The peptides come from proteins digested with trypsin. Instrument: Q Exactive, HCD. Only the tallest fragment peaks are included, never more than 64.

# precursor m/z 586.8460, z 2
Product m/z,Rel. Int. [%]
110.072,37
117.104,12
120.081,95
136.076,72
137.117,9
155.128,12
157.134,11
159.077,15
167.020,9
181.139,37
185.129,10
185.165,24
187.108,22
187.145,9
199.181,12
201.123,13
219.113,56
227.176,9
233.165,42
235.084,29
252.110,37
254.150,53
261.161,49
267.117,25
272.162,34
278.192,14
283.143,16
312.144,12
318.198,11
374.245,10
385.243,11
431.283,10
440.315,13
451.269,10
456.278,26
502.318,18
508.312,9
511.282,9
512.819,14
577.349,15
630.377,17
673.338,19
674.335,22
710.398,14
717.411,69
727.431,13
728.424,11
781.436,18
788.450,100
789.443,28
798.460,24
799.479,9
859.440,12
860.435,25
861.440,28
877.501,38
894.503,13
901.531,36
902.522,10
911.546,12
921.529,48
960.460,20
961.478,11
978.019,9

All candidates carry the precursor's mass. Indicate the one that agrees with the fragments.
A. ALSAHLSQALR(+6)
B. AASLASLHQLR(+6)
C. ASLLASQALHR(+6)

Answer: C
For the b and y ions, the match counts are 5 for A, 1 for B and 13 for C.

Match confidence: near certain
Fragment ions: 110.072 (imm H) | 159.077 (b2) | 181.139 (y1) | 254.150 (b3-18) | 272.162 (b3) | 318.198 (y2) | 385.243 (b4) | 431.283 (y3) | 451.269 (y8^2) | 456.278 (b5) | 502.318 (y4) | 630.377 (y5) | 717.411 (y6) | 788.450 (y7) | 901.531 (y8)